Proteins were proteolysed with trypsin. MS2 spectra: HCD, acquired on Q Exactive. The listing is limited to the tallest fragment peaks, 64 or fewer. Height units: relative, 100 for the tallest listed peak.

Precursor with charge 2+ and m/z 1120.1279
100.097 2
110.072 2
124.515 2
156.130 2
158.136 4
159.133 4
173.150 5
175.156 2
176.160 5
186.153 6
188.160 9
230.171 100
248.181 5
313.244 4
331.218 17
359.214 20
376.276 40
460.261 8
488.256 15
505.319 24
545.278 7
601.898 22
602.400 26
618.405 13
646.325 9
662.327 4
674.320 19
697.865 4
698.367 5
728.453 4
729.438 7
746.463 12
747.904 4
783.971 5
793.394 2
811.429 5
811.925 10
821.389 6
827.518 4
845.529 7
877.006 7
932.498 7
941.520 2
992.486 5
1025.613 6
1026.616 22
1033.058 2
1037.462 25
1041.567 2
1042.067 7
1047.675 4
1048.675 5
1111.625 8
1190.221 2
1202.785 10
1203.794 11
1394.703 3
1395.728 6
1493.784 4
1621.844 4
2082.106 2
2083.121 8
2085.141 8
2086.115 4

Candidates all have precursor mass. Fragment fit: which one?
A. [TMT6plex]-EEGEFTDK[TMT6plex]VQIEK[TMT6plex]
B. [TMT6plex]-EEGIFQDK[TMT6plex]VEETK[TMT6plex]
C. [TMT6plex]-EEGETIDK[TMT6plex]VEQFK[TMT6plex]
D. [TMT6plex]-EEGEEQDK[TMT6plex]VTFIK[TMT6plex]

Choose A, [TMT6plex]-EEGEFTDK[TMT6plex]VQIEK[TMT6plex]. Matched b and y ions per candidate: 18 for A, 5 for B, 6 for C and 6 for D.

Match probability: 99%
Fragment annotation: 376.276 is y1+, 505.319 is y2+, 618.405 is y3+, 746.463 is y4+, 845.529 is y5+, 1202.785 is y6+, 601.898 is y6++, 359.214 is b1+, 488.256 is b2+, 545.278 is b3+, 674.320 is b4+, 821.389 is b5+, 1037.462 is b7+, 697.865 is b8++, 1493.784 is b9+, 1621.844 is b10+, 811.429 is b10++, 932.498 is b12++, 728.453 is y4-H2O+, 729.438 is y4-NH3+, 827.518 is y5-H2O+, 331.218 is a1+, 460.261 is a2+, 646.325 is a4+, 793.394 is a5+, 230.171 is intact tag, 602.400 is y6++ isotope, 698.367 is b8++ isotope, 811.925 is b10++ isotope, 1203.794 is y6+ isotope